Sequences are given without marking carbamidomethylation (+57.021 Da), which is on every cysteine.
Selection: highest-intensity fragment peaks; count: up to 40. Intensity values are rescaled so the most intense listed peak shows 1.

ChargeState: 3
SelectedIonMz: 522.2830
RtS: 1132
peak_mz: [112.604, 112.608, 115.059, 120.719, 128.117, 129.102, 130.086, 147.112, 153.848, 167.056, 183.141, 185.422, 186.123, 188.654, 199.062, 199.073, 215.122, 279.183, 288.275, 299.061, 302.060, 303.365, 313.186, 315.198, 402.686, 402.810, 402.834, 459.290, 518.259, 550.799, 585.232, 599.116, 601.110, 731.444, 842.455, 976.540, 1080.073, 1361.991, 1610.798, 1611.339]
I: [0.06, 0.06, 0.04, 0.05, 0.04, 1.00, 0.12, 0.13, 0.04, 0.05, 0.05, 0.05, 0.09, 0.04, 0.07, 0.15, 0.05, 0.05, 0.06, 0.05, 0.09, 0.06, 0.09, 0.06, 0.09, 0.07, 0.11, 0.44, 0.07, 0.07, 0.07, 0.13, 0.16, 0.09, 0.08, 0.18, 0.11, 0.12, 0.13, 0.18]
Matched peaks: 147.112 -> y1, 459.290 -> y4, 731.444 -> y7, 976.540 -> y10, 129.102 -> y1-H2O, 130.086 -> y1-NH3, 313.186 -> int KPS
Potential peptides:
1) KMESLGSTSGKPSKK (confidence 90%)
Modifications: none
Calculated monoisotopic mass: 1563.8290 Da
Bonds covered: 4 of 14
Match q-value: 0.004
Neutral mass: 1563.827 Da

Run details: The sample was sourced from Schistosoma mansoni. Experimental condition: material: esophageal fragment of adult worm; time: adult, 45 days after mouse infection. Enzyme: trypsin. Note that the instrument was Q Exactive HF.